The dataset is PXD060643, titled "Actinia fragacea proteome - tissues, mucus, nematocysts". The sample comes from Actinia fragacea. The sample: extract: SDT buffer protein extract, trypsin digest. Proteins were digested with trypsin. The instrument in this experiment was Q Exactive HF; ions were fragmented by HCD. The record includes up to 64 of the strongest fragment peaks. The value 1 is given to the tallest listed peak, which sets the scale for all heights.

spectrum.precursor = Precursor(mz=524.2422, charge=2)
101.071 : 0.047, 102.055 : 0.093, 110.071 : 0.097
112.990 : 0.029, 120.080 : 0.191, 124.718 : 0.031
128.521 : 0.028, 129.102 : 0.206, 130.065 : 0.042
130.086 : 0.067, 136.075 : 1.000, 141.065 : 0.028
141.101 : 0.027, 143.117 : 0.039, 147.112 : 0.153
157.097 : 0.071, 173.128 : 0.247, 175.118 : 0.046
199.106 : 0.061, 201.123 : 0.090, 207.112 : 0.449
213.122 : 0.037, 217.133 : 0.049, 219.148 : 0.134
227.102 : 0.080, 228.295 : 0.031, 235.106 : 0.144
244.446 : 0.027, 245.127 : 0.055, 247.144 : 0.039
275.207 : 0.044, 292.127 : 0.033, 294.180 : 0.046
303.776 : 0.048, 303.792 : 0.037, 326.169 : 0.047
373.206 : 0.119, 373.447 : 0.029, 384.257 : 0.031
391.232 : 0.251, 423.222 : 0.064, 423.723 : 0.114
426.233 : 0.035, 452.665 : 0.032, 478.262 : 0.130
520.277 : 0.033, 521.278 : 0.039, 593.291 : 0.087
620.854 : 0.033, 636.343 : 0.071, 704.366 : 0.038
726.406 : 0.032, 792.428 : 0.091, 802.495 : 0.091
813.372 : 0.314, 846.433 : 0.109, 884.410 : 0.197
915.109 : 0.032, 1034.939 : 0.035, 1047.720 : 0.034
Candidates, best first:
1. YAGYDSPFK (almost certain)
Formula: C50H66N10O15 | Calculated monoisotopic mass: 1046.4709 Da | Explained intensity: 57% | Cleavages seen: 8 of 8 | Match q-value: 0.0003 | Specificity: one end was not made by the enzyme
Assigned peaks: [(120.080, "immonium F"), (129.102, "y1-18"), (130.086, "y1-17"), (136.075, "immonium Y"), (147.112, "y1"), (207.112, "a2"), (217.133, "internal PF-28"), (235.106, "b2"), (245.127, "internal PF"), (292.127, "b3"), (294.180, "y2"), (391.232, "y3"), (478.262, "y4"), (593.291, "y5"), (813.372, "y7"), (884.410, "y8")]